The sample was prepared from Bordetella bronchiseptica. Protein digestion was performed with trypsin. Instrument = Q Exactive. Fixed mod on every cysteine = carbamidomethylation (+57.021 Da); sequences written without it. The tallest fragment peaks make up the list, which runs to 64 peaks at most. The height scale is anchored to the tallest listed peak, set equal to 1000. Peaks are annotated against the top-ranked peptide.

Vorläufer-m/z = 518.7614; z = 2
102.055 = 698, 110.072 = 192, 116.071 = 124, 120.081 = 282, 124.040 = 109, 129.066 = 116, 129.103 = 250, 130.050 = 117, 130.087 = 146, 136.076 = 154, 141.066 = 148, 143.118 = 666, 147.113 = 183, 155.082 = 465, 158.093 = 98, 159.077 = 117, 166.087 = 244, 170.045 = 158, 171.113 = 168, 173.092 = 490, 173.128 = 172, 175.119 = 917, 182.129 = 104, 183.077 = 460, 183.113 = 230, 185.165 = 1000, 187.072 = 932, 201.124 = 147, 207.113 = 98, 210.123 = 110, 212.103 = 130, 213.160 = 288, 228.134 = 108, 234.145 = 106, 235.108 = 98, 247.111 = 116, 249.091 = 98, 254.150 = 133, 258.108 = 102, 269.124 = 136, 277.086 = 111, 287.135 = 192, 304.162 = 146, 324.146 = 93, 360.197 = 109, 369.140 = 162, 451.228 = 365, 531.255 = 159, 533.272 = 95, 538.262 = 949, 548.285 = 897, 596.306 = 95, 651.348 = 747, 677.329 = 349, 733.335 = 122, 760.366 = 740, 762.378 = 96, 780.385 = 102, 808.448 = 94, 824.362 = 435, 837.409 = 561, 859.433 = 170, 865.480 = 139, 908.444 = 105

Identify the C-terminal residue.
Arginine, R.

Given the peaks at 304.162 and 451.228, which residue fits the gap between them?
The difference is 147.066, which corresponds to phenylalanine (F), residue mass 147.068.

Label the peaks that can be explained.
m/z 175.119: y1
m/z 304.162: y2
m/z 451.228: y3
m/z 548.285: y4
m/z 677.329: y5
m/z 824.362: y6
m/z 213.160: b2
m/z 360.197: b3
m/z 158.093: y1-NH3
m/z 287.135: y2-NH3
m/z 531.255: y4-NH3
m/z 760.366: y6-CH4SO
m/z 859.433: y7-CH4SO
m/z 185.165: a2
m/z 102.055: immonium E
m/z 120.081: immonium F

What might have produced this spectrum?
IVM(ox)EPFER 99%
Probably co-isolated: EAGELSFER, 2+, precursor 519.25. Ions: b3 258.108, y4 538.262, y5 651.348, y6 780.385, y7 837.409, y8 908.444